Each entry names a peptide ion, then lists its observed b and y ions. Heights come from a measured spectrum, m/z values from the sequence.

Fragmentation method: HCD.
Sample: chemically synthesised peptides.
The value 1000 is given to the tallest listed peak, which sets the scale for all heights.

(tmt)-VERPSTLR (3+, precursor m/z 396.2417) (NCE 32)
BEGIN PEAKS
(175.12,820) <y1>;
(287.17,280) <y5++>;
(288.20,110) <y2>;
(307.69,760) <b3++>;
(329.24,360) <b1>;
(356.22,50) <b4++>;
(365.22,290) <y6++>;
(389.25,200) <y3>;
(399.74,60) <b5++>;
(429.74,130) <y7++>;
(450.26,460) <b6++>;
(458.28,460) <b2>;
(476.28,390) <y4>;
(506.80,280) <b7++>;
(573.34,1000) <y5>
END PEAKS

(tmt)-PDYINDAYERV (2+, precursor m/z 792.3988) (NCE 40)
BEGIN PEAKS
(274.19,380) <y2>;
(403.23,70) <y3>;
(442.25,1000) <b2>;
(566.29,60) <y4>;
(605.31,520) <b3>;
(637.33,890) <y5>;
(718.40,250) <b4>;
(733.86,60) <b10++>;
(752.36,50) <y6>;
(832.44,100) <b5>;
(866.40,80) <y7>;
(947.47,750) <b6>;
(979.48,60) <y8>;
(1018.50,290) <b7>;
(1142.55,410) <y9>;
(1181.57,60) <b8>;
(1257.57,50) <y10>
END PEAKS

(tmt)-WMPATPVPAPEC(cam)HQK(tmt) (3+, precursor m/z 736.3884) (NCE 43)
BEGIN PEAKS
(321.20,90) <y3++>;
(376.28,420) <y1>;
(401.22,80) <y4++>;
(416.25,550) <b1>;
(465.74,30) <y5++>;
(504.33,450) <y2>;
(514.26,240) <y6++>;
(547.29,1000) <b2>;
(549.78,30) <y7++>;
(598.31,40) <y8++>;
(641.39,250) <y3>;
(644.34,50) <b3>;
(715.38,410) <b4>;
(801.42,140) <y4>;
(816.43,410) <b5>;
(930.47,40) <y5>;
(1012.55,90) <b7>;
(1027.52,180) <y6>;
(1098.56,40) <y7>;
(1195.61,110) <y8>
END PEAKS

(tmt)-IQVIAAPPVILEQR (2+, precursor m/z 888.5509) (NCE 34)
BEGIN PEAKS
(175.12,270) <y1>;
(303.18,560) <y2>;
(343.25,950) <b1>;
(432.22,50) <y3>;
(471.31,1000) <b2>;
(476.28,40) <y8++>;
(545.30,60) <y4>;
(570.38,810) <b3>;
(658.39,40) <y5>;
(683.47,570) <b4>;
(754.50,590) <b5>;
(757.46,10) <y6>;
(825.54,990) <b6>;
(854.51,60) <y7>;
(922.59,10) <b7>;
(951.56,680) <y8>;
(1022.60,240) <y9>;
(1093.64,340) <y10>;
(1118.71,40) <b9>;
(1206.72,280) <y11>;
(1231.80,10) <b10>;
(1305.79,120) <y12>;
(1433.85,110) <y13>
END PEAKS

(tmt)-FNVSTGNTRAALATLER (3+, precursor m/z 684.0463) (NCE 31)
BEGIN PEAKS
(175.12,660) <y1>;
(304.16,30) <y2>;
(377.24,90) <b1>;
(417.25,20) <y3>;
(491.28,90) <b2>;
(500.80,20) <y9++>;
(518.29,80) <y4>;
(551.32,20) <y10++>;
(589.33,150) <y5>;
(590.35,130) <b3>;
(603.83,190) <b9++>;
(608.34,20) <y11++>;
(636.85,20) <y12++>;
(674.86,140) <b11++>;
(677.38,140) <b4>;
(687.38,40) <y13++>;
(702.41,140) <y6>;
(730.89,150) <y14++>;
(731.40,190) <b12++>;
(766.92,210) <b13++>;
(773.45,170) <y7>;
(778.43,110) <b5>;
(780.43,90) <y15++>;
(817.45,360) <b14++>;
(835.45,70) <b6>;
(837.45,340) <y16++>;
(844.49,290) <y8>;
(873.99,270) <b15++>;
(938.51,1000) <b16++>;
(949.49,140) <b7>
END PEAKS

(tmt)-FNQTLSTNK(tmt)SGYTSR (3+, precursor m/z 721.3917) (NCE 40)
BEGIN PEAKS
(175.12,1000) <y1>;
(262.15,150) <y2>;
(363.20,100) <y3>;
(377.24,480) <b1>;
(491.28,520) <b2>;
(526.26,40) <y4>;
(571.31,50) <y8++>;
(583.28,230) <y5>;
(619.34,510) <b3>;
(621.84,40) <y9++>;
(665.35,150) <y10++>;
(670.32,250) <y6>;
(720.39,430) <b4>;
(721.89,490) <y11++>;
(746.93,50) <b9++>;
(772.42,90) <y12++>;
(790.45,50) <b10++>;
(818.96,70) <b11++>;
(833.47,210) <b5>;
(836.45,70) <y13++>;
(893.47,100) <y14++>;
(920.50,130) <b6>;
(994.53,120) <b14++>;
(1021.55,60) <b7>;
(1135.59,110) <b8>;
(1141.62,70) <y8>;
(1242.66,110) <y9>;
(1329.70,130) <y10>;
(1442.78,90) <y11>;
(1543.83,70) <y12>
END PEAKS

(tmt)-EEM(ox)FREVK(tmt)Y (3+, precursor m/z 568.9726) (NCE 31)
BEGIN PEAKS
(182.08,80) <y1>;
(359.21,240) <b1>;
(462.28,80) <y5++>;
(469.73,200) <b5++>;
(488.26,720) <b2>;
(534.26,40) <b6++>;
(535.81,360) <y6++>;
(539.34,1000) <y2>;
(583.79,40) <b7++>;
(609.33,280) <y7++>;
(635.29,480) <b3>;
(638.41,600) <y3>;
(673.85,200) <y8++>;
(767.45,640) <y4>;
(782.36,120) <b4>
END PEAKS

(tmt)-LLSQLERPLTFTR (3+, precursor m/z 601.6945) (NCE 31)
BEGIN PEAKS
(175.12,500) <y1>;
(343.25,167) <b1>;
(445.76,333) <y7++>;
(535.33,833) <b7++>;
(671.43,333) <b4>;
(690.92,333) <b10++>;
(730.91,333) <y12++>;
(734.42,1000) <y6>;
(764.46,500) <b11++>;
(784.51,167) <b5>;
(814.98,667) <b12++>;
(913.56,333) <b6>
END PEAKS

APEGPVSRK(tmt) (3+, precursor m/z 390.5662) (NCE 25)
BEGIN PEAKS
(169.10,87) <b2>;
(298.14,14) <b3>;
(310.21,43) <y3++>;
(376.28,72) <y1>;
(408.27,72) <y5++>;
(436.78,594) <y6++>;
(501.30,1000) <y7++>;
(549.83,348) <y8++>
END PEAKS

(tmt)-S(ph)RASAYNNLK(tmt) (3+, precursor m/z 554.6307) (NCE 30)
BEGIN PEAKS
(312.66,10) <b3++>;
(356.17,10) <b4++>;
(376.28,100) <y1>;
(391.69,10) <b5++>;
(473.22,20) <b6++>;
(489.36,40) <y2>;
(530.24,30) <b7++>;
(555.31,1000) <y8++>;
(587.27,30) <b8++>;
(603.40,30) <y3>;
(633.36,10) <y9++>;
(643.81,20) <b9++>;
(717.45,30) <y4>;
(951.55,10) <y6>
END PEAKS

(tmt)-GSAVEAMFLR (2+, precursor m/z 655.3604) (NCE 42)
BEGIN PEAKS
(175.12,1000) <y1>;
(287.19,150) <b1>;
(288.20,120) <y2>;
(374.22,190) <b2>;
(435.27,70) <y3>;
(445.26,390) <b3>;
(544.33,370) <b4>;
(566.31,60) <y4>;
(637.35,400) <y5>;
(673.37,800) <b5>;
(744.41,1000) <b6>;
(766.39,80) <y6>;
(865.46,70) <y7>;
(875.45,460) <b7>;
(936.50,60) <y8>;
(1022.52,110) <b8>;
(1023.53,120) <y9>
END PEAKS

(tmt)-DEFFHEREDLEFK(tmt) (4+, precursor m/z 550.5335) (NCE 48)
BEGIN PEAKS
(262.18,10) <y2++>;
(345.20,540) <b1>;
(376.28,830) <y1>;
(397.53,20) <b7+++>;
(440.55,20) <b8+++>;
(453.22,60) <b5++>;
(474.24,1000) <b2>;
(478.89,120) <b9+++>;
(517.74,50) <b6++>;
(523.34,440) <y2>;
(583.32,10) <y7++>;
(595.79,30) <b7++>;
(621.31,430) <b3>;
(647.85,30) <y8++>;
(652.39,70) <y3>;
(660.31,30) <b8++>;
(716.38,20) <y9++>;
(717.83,250) <b9++>;
(765.47,30) <y4>;
(768.38,180) <b4>;
(905.44,20) <b5>;
(1034.48,20) <b6>
END PEAKS